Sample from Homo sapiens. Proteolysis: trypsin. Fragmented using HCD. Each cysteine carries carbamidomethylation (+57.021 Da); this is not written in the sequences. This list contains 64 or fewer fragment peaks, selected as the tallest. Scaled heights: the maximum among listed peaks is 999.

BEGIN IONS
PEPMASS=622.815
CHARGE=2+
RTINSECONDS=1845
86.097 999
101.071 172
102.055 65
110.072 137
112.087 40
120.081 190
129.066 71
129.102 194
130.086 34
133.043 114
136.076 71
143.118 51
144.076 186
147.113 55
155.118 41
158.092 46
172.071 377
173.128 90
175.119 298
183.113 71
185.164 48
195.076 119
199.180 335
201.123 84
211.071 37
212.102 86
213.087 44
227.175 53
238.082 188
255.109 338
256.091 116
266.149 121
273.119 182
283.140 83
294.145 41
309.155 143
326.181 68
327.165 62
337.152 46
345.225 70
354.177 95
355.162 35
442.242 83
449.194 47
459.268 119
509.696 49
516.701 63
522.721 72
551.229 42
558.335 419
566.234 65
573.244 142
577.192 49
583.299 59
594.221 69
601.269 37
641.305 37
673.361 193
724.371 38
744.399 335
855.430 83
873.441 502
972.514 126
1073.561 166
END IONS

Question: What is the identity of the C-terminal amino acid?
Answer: Arginine, i.e. R.

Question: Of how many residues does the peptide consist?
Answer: Length: 11 residues.

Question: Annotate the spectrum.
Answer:
86.097 → imm(L/I)
873.441 → y8
558.335 → y5
172.071 → b1
255.109 → b2-H2O
744.399 → y7
175.119 → y1
673.361 → y6
144.076 → a1
273.119 → b2
101.071 → imm(Q)
1073.561 → y10
972.514 → y9
459.268 → y4
256.091 → b2-NH3
354.177 → b3-H2O
173.128 → internal TV-CO
201.123 → internal TV
442.242 → y4-NH3
855.430 → y8-H2O
183.113 → internal TV-H2O
345.225 → y3
102.055 → imm(E)
158.092 → y1-NH3
112.087 → imm(R-NH3)
355.162 → b3-NH3

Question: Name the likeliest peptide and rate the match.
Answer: (+43.01)-QTVEADVNGLR
Confidence: 99%
Competing matches: n/a

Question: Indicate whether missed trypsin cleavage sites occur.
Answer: None present.

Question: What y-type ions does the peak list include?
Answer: y1, y3, y4, y5, y6, y7, y8, y9 and y10.